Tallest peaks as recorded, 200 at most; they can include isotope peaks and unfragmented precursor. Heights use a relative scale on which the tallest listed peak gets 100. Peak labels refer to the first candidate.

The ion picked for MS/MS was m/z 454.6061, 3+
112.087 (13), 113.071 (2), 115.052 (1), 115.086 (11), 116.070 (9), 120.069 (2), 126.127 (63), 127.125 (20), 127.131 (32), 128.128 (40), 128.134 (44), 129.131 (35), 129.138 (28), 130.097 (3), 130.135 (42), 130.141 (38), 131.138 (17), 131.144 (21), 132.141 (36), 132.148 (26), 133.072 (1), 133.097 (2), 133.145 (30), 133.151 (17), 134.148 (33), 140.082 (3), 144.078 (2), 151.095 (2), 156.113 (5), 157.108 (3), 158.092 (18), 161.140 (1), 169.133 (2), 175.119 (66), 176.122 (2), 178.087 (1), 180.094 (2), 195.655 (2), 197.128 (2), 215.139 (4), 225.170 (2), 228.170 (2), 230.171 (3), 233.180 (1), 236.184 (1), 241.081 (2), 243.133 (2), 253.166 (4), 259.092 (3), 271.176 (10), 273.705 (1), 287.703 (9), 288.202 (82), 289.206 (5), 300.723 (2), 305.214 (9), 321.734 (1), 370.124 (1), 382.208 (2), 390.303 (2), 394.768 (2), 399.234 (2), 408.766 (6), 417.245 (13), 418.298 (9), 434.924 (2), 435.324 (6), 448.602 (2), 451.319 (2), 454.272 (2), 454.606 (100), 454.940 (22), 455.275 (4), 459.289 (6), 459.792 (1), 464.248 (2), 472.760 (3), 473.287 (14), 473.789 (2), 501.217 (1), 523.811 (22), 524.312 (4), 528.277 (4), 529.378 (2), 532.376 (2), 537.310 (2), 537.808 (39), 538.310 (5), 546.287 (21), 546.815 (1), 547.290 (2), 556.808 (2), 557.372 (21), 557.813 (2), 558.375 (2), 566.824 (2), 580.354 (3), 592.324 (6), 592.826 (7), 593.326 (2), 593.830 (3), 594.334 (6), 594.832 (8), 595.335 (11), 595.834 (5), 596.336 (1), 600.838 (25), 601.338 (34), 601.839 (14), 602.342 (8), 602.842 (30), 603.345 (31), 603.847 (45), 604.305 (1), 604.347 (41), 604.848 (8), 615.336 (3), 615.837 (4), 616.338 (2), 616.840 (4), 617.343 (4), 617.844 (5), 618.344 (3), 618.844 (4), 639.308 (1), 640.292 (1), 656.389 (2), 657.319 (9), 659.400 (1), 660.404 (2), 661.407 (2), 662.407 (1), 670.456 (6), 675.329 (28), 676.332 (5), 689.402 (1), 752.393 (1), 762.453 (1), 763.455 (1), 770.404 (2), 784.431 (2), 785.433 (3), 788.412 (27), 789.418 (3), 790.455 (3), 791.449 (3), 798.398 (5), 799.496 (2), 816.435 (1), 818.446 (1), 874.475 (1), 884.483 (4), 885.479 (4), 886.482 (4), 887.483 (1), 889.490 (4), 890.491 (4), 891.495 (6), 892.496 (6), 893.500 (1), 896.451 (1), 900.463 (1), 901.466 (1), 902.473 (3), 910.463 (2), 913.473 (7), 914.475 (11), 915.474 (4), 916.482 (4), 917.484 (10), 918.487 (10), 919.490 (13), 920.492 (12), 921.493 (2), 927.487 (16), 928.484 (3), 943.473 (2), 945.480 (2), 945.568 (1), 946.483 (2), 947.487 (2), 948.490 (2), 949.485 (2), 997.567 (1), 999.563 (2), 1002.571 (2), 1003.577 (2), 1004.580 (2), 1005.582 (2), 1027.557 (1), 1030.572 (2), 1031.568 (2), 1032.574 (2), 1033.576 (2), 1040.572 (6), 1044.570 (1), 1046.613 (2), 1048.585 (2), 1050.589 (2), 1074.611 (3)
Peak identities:
* 112.087 = Imm-R-NH3
* 126.127 = reporter
* 127.125 = reporter
* 127.131 = reporter
* 128.128 = reporter
* 128.134 = reporter
* 129.131 = reporter
* 129.138 = reporter
* 130.135 = reporter
* 130.141 = reporter
* 131.138 = reporter
* 131.144 = reporter
* 132.141 = reporter
* 132.148 = reporter
* 133.145 = reporter
* 133.151 = reporter
* 134.148 = reporter
* 157.108 = y_1-H2O+
* 158.092 = y_1-NH3+
* 175.119 = y_1+
* 176.122 = y_1+ M+1
* 215.139 = int IE-CO
* 241.081 = int EE-H2O
* 243.133 = int IE
* 259.092 = int EE
* 271.176 = y_2-NH3+
* 287.703 = b_2++
* 288.202 = y_2+
* 289.206 = y_2+ M+1
* 305.214 = tag ion
* 390.303 = a_1+
* 399.234 = y_3-H2O+
* 408.766 = b_4++
* 417.245 = y_3+
* 418.298 = b_1+
* 448.602 = parent-H2O+++
* 454.606 = parent+++
* 454.940 = parent+++ M+1
* 455.275 = parent+++ M+2
* 464.248 = y_7-NH3++
* 472.760 = y_7++
* 473.287 = b_5++
* 473.789 = b_5++ M+1
* 501.217 = int IEEE
* 528.277 = y_4-H2O+
* 537.808 = b_6++
* 538.310 = b_6++ M+1
* 546.287 = y_4+
* 547.290 = y_4+ M+1
* 557.372 = b_2-NH3+
* 558.375 = b_2-NH3+ M+1
* 657.319 = y_5-H2O+
* 670.456 = b_3-NH3+
* 675.329 = y_5+
* 676.332 = y_5+ M+1
* 770.404 = y_6-H2O+
* 788.412 = y_6+
* 789.418 = y_6+ M+1
* 799.496 = b_4-NH3+
* 927.487 = y_7-NH3+
* 928.484 = y_7-NH3+ M+1
* 945.568 = b_5+
* 1046.613 = a_6+
* 1074.611 = b_6+
Rank 1: (tmtpro)-LRIEEEIR
ID confidence: 99%
Other possibilities: n/a
Modifications: a TMTpro tag on the N-terminus | Formula: C53[13C]7H105N15[15N]2O18 | Calculated mass: 1360.7999 Da | Intensity explained: 64% | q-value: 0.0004 | From protein: Plectin (PLEC, Q15149) | Neutral mass: 1360.796 Da | Residues the ladder does not order: none

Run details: Sample: Homo sapiens. Cleavage enzyme: trypsin. Fragmentation was carried out by HCD, with Orbitrap Exploris 480 as the instrument.